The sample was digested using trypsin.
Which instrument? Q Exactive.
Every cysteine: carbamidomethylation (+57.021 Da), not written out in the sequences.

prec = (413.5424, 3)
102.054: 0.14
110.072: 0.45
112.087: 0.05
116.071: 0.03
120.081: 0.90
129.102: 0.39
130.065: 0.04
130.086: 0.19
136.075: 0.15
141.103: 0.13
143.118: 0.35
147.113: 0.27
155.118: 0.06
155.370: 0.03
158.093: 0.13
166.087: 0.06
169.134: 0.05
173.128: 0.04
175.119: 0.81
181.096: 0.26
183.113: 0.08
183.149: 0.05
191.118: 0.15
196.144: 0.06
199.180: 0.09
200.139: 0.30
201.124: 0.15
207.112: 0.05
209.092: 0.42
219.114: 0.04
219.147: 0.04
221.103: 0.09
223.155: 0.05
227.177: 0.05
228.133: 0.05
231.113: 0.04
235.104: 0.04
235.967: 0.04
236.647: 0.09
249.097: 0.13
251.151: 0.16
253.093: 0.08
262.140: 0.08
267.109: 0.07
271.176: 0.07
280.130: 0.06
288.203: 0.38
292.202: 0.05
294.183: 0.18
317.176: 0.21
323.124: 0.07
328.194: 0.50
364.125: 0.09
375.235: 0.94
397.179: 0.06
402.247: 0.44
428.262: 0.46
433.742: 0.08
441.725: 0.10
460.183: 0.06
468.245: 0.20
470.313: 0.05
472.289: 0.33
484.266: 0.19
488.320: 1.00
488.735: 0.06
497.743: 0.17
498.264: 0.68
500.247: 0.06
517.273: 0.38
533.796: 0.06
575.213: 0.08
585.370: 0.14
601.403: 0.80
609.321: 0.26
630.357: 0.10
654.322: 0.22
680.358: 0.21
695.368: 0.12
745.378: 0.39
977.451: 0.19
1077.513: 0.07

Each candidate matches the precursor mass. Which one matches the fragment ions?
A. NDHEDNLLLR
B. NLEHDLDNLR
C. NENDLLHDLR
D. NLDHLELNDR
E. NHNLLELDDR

B: NLEHDLDNLR. Matches among the b and y ions: 2 for A, 8 for B, 3 for C, 3 for D and 1 for E.

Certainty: high, 99%
Peak assignments: y1 = 175.119; y2 = 288.203; y3 = 402.247; y4 = 517.273; y5 = 630.357; y6 = 745.378; y7++ = 441.725; b2 = 228.133; y1-NH3 = 158.093; y2-NH3 = 271.176; y4-NH3 = 500.247; a2 = 200.139; immonium E = 102.054; immonium H = 110.072; immonium R-NH3 = 112.087